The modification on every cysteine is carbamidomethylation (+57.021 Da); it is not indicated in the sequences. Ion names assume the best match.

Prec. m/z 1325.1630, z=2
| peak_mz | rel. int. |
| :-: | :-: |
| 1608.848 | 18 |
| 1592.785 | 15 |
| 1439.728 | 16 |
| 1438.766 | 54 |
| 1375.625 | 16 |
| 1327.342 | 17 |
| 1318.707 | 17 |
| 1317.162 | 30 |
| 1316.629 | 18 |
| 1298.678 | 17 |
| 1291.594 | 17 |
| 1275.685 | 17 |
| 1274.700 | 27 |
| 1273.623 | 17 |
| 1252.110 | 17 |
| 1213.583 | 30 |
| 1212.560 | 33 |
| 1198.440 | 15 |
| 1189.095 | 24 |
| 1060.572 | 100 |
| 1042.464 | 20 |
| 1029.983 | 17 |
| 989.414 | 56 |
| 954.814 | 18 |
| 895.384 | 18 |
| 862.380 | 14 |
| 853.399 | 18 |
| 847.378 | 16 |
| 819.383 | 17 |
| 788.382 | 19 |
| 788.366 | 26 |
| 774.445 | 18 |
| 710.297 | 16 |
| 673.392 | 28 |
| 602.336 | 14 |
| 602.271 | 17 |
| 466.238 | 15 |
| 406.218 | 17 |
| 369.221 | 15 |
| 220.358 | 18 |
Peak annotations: y7 (673.392), y8 +T (774.445), y11 +SQA (1060.572), y13 +TI (1274.700), y23(2+) (1189.095), b9 (895.384), b10 +F (1042.464), b12 +GI (1212.560), b13 +Y (1375.625)
Match: NASYSDSGLFGIYTISQATAAGDVIK
Match probability: 90%
Mods: none
Chemical formula: C117H181N29O41
Theoretical neutral mass: 2648.2970 Da
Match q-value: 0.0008
From protein: Cytochrome b-c1 complex subunit 2, mitochondrial (UQCRC2, P22695)
Position in protein: 327-352
Precursor neutral mass: 2648.311 Da
Specificity: one end was not made by the enzyme
Residues the ladder does not order: N1-S3, Y4-L9, G11-I12, T14-I15, S16-A18, A20-K26

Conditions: organism=Homo sapiens. The sample: strain: FreeStyle 293-F; material: cells; treatment: vehicle (DMSO); time: 10 min. Digest: trypsin.